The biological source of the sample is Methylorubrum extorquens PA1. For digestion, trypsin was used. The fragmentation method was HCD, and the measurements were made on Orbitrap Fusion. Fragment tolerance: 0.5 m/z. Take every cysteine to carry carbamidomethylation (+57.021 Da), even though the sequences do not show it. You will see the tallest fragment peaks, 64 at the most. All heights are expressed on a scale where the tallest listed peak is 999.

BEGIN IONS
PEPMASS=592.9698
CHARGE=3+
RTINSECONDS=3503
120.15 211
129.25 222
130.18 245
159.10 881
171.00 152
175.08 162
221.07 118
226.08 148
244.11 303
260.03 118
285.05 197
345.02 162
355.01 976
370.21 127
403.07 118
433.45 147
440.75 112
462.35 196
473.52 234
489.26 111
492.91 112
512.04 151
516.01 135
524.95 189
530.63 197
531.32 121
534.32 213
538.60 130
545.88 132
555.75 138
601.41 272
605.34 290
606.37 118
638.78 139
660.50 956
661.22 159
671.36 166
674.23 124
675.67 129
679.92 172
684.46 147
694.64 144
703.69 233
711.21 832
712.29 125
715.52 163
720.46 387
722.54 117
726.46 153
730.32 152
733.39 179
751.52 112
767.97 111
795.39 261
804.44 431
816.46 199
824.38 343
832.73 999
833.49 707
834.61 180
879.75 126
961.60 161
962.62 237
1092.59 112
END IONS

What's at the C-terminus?
R, that is, arginine.

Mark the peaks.
W immonium = 159.10, y1 = 175.08, a5 = 531.32, y4 = 534.32, y9^2 = 545.88, y5 = 605.34, y5+i = 606.37, y11^2 = 660.50, y12^2 = 711.21, y6 = 720.46, b7 = 816.46, y14^2 = 832.73, y8 = 961.60

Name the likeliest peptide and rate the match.
- LGWTTQEKLDAMVER | 99%

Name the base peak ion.
m/z 832.73 represents y14^2, namely the last 14 residues (GWTTQEKLDAMVER), charge 2+.

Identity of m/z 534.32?
At m/z 534.32 the ion is y4, which denotes the last 4 residues (MVER), charge 1+.

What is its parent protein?
Malate dehydrogenase (mdh, A9W386), residues 200 to 214.